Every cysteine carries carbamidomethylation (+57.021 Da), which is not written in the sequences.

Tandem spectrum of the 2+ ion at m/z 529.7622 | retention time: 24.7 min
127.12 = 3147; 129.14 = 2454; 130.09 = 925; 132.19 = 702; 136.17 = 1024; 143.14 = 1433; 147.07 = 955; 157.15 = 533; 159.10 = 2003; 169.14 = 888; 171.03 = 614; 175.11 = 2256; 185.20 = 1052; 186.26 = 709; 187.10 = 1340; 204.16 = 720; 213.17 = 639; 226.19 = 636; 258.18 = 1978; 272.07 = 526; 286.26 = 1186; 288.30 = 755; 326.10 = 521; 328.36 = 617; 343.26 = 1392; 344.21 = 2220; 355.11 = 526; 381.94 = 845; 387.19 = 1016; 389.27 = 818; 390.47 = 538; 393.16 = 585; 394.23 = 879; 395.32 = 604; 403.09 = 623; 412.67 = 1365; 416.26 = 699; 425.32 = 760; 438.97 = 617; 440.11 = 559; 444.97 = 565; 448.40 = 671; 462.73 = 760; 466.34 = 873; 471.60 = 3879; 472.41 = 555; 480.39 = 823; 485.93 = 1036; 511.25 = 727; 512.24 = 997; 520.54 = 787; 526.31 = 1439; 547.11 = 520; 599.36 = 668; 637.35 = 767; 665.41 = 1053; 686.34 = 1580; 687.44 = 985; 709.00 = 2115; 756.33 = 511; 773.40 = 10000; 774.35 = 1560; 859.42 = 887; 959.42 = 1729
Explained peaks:
  773.40 y6
  175.11 y1
  159.10 imm. W
  258.18 a2
  959.42 y7
  686.34 y5
  774.35 y6 isotope
  526.31 y4
  286.26 b2
  387.19 y6++
  480.39 y7++
  389.27 y3
  288.30 y2
  157.15 y1-H2O
  355.11 b3-H2O
  756.33 y6-NH3
First choice: VWSCHTLR [very high, 99%]
Modified residues: only the fixed ones | Elemental formula: C46H71N15O12S | Calculated monoisotopic mass: 1057.5127 Da | Precursor error: -2.7 ppm | Matched intensity: 37% | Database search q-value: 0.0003 | From protein: NEDD4-like E3 ubiquitin-protein ligase WWP2 (WWP2, O00308) | Residues: 85-92 | Measured neutral mass: 1057.510 Da | Order taken from the database: none

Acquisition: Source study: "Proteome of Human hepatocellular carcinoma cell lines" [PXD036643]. Sample species: Homo sapiens. Cells lysed in T-PER with sonication, FASP trypsin digestion, high-pH reversed-phase tip fractionation into six fractions; nanoLC C18 80-min gradient on Orbitrap Fusion Lumos, DDA with HCD and ion-trap MS2. The sample: run type: fraction series; strain: HCCLM3; material: cultured cells; health: hepatocellular carcinoma; medium: DMEM with 10% fetal bovine serum; extract: whole-cell lysate tryptic peptides, high-pH reversed-phase fractionated; fraction: 5. Cleaved with trypsin. Fragmentation | HCD. Fragment tolerance: 0.5 m/z.